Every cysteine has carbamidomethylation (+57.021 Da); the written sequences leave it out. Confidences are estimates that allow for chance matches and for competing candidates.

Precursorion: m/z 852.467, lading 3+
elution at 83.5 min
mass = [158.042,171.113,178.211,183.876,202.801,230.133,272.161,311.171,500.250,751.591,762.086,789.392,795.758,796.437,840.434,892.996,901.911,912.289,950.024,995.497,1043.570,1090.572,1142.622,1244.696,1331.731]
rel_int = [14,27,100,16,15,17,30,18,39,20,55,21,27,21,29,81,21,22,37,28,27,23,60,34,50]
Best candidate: GLTPTGMLPSGVLSGGKQTLQSAIK[+114.0429] 85%; GLTPTGMLPSGVLSGGK[+114.0429]QTLQSAIK 5%
Positional isomers that this scan does not fully resolve.
Modifications: a diglycine remnant of ubiquitin on K25 | Molecular formula: C110H191N31O36S | Bonds covered: 6 of 24 | Protein match: Isoform 2 of Protein phosphatase 3 catalytic subunit alpha (PPP3CA, Q08209-2) | Residues: 425-449 | Precursor neutral mass: 2554.379 Da | Residues whose order the peaks leave open: G1-L2, P4-T5, G6-L8, P9-L13, G15-K25
Fragment assignments, taking the likeliest candidate: y11 at 1244.70, y12 at 1331.73, y17(2+) at 893.00, y20(2+) at 1043.57, y22(2+) at 1142.62, y22(3+) at 762.09, b2 at 171.11, b3 at 272.16

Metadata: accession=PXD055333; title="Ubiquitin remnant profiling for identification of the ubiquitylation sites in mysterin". The sample analysed here came from Homo sapiens. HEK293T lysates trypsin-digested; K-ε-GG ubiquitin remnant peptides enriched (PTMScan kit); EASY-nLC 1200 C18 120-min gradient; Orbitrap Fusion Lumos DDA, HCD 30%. Proteins were subjected to digestion with trypsin. Tandem mass spectra were obtained on Orbitrap Fusion Lumos by means of HCD fragmentation.